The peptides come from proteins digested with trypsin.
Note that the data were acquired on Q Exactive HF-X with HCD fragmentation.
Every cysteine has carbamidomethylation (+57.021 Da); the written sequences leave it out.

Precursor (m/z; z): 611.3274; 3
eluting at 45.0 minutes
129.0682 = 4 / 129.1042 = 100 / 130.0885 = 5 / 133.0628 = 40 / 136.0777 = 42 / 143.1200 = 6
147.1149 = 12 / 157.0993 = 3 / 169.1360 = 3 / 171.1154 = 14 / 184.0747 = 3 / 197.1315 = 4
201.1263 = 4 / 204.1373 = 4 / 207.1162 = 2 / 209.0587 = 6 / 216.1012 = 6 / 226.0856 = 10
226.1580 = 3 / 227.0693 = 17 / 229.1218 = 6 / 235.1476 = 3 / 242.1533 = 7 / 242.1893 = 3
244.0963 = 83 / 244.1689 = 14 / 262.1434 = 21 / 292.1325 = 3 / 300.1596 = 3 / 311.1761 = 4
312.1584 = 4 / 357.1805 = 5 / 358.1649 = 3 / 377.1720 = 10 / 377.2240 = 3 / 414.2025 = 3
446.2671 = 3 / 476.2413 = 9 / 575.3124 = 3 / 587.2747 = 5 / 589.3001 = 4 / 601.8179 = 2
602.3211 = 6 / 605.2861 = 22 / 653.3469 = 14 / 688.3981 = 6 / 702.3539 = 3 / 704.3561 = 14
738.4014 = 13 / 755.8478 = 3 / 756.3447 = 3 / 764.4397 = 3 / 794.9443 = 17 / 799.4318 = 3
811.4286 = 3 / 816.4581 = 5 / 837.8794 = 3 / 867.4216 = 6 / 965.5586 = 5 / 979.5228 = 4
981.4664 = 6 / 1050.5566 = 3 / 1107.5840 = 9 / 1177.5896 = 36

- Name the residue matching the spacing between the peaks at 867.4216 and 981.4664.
  The separation is 114.0448, consistent with asparagine (N) at residue mass 114.0429.

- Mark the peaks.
  * 147.1149 = y1+
* 262.1434 = y2+
* 377.1720 = y3+
* 476.2413 = y4+
* 605.2861 = y5+
* 704.3561 = y6+
* 867.4216 = y7+
* 981.4664 = y8+
* 1177.5896 = y10+
* 589.3001 = y10++
* 653.3469 = y11++
* 738.4014 = y13++
* 794.9443 = y14++
* 244.0963 = b2+
* 357.1805 = b3+
* 414.2025 = b4+
* 965.5586 = b9+
* 129.1042 = y1-H2O+
* 130.0885 = y1-NH3+
* 587.2747 = y5-H2O+
* 226.0856 = b2-H2O+
* 227.0693 = b2-NH3+
* 216.1012 = a2+
* 143.1200 = int(IG-CO)
* 169.1360 = int(PV-CO)
* 171.1154 = int(IG)
* 197.1315 = int(PV)
* 201.1263 = int(VE-CO)
* 226.1580 = int(KP)
* 229.1218 = int(VE)
* 242.1533 = int(QI)
* 242.1893 = int(IK)
* 311.1761 = int(PVN)
* 702.3539 = int(PVNYVE)
* 136.0777 = imm. Y

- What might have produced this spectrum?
  DQIGIKPVNYVEVDDK
Posterior probability: 99%

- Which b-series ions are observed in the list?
  b2, b3, b4 and b9.

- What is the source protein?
  asparagine synthase (glutamine-hydrolyzing) (asnB, A0A1D2LRT6, Brochothrix thermosphacta), residues 142 to 157.

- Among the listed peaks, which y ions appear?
  y1, y2, y3, y4, y5, y6, y7, y8, y10, y11, y13 and y14.

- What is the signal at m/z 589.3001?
  m/z 589.3001 corresponds to y10++, i.e. the last 10 residues (PVNYVEVDDK), charge 2+.